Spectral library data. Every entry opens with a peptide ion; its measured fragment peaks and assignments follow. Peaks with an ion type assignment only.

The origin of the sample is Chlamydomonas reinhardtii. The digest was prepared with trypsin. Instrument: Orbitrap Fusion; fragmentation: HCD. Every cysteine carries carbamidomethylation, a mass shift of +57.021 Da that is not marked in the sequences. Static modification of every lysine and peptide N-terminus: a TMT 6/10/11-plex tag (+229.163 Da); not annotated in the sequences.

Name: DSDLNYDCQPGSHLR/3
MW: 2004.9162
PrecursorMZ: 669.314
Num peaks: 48
101.071 1 imm Q
110.072 1 imm H
133.043 8 imm C(cam)
136.076 29 imm Y
175.119 7 y1
230.171 1 intact tag
250.119 2 NY-CO internal
276.065 3 DC internal
278.114 2 NY internal
279.097 4 YD internal
288.203 3 y2
289.097 4 CQ internal
324.684 1 y6-H2O(2+)
333.688 12 y6(2+)
345.197 3 b1
379.173 2 PGSH internal
388.713 3 y7-H2O(2+)
389.205 4 y7-NH3(2+)
393.141 2 NYD internal
408.234 1 y3-NH3
425.263 4 y3
432.230 2 b2
439.130 2 YDC internal
492.258 3 PGSHL internal
512.294 4 y4
547.257 47 b3
569.317 14 y5
632.345 3 a4
648.359 3 y6-H2O
649.345 7 y6-NH3
660.342 30 b4
666.370 100 y6
746.390 6 a5
756.379 1 b5-H2O
757.364 2 b5-NH3
774.385 65 b5
777.403 8 y7-NH3
794.428 11 y7
909.456 4 a6
920.420 1 b6-NH3
937.445 15 b6
954.460 17 y8
1035.450 6 b7-NH3
1052.475 27 b7
1069.487 12 y9
1212.508 4 b8
1232.549 3 y10
1340.567 2 b9
Conf.: 0.99

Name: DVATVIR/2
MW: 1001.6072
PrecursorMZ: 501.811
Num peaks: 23
112.087 3 imm R-NH3
158.093 11 y1-NH3
175.119 90 y1
230.170 82 intact tag
271.177 24 y2-NH3
288.203 16 y2
345.197 33 b1
370.248 4 y3-NH3
387.272 3 y3
416.269 5 a2
444.265 12 b2
487.307 5 a3
488.320 5 y4
492.805 19 precursor-H2O(2+)
515.303 21 b3
559.357 14 y5
598.340 26 b4-H2O
616.352 78 b4
658.426 53 y6
687.427 14 a5
697.408 30 b5-H2O
715.420 100 b5
828.506 44 b6
Conf.: 0.99

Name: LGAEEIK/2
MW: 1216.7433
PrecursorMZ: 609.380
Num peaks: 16
230.170 100 intact tag
315.259 23 a1
343.254 48 b1
376.276 53 y1
400.276 16 b2
443.322 5 a3
471.314 11 b3
489.361 29 y2
618.407 22 y3
701.406 11 a5
729.401 53 b5
747.447 18 y4
814.494 6 a6
818.491 10 y5
842.484 29 b6
875.505 83 y6
Conf.: 0.99

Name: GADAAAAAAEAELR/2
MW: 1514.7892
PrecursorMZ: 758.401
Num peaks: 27
158.092 7 y1-NH3
175.119 45 y1
201.086 6 AE internal
230.170 61 intact tag
271.176 12 y2-NH3
287.193 12 b1
288.203 66 y2
358.226 9 b2
473.255 83 b3
488.281 31 y4
544.291 24 b4
587.333 6 a5
615.331 27 b5
686.379 26 b6
688.375 11 y6
828.428 29 b8
830.447 25 y8
899.473 22 b9
901.475 23 y9
972.507 30 y10
1028.520 40 b10
1043.551 100 y11
1099.554 16 b11
1141.551 6 y12-NH3
1158.574 16 y12
1228.601 52 b12
1341.667 22 b13
Conf.: 0.99

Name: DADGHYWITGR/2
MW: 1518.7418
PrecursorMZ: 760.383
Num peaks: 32
110.070 6 imm H
136.075 6 imm Y
159.090 7 imm W
175.119 24 y1
230.170 38 intact tag
232.140 7 y2
316.159 7 y3-NH3
333.186 7 y3
345.197 29 b1
363.174 32 b5(2+)
388.241 6 a2
416.234 6 b2
444.705 33 b6(2+)
446.269 9 y4
531.262 70 b3
537.744 25 b7(2+)
588.279 8 b4
594.283 9 b8(2+)
632.345 11 y5
635.809 7 b9-H2O(2+)
697.342 14 a5
725.341 38 b5
751.373 37 precursor-H2O(2+)
795.415 18 y6
888.403 35 b6
932.471 6 y7
989.497 100 y8
1074.478 14 b7
1087.491 11 y9-NH3
1104.506 14 y9
1175.554 41 y10
1187.549 6 b8
Conf.: 0.90

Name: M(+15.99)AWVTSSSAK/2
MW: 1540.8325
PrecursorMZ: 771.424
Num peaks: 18
230.171 6 intact tag
376.276 3 y1
377.206 2 b1
384.244 2 b2-CH4SO
448.248 2 b2
534.345 2 y3
570.325 4 b3-CH4SO
621.381 2 y4
634.327 2 b3
669.395 3 b4-CH4SO
708.413 4 y5
733.394 1 b4
739.426 100 precursor-CH4SO(2+)
762.418 1 precursor-H2O(2+)
809.459 8 y6
908.527 6 y7
1094.604 4 y8
1165.646 4 y9
Conf.: 0.99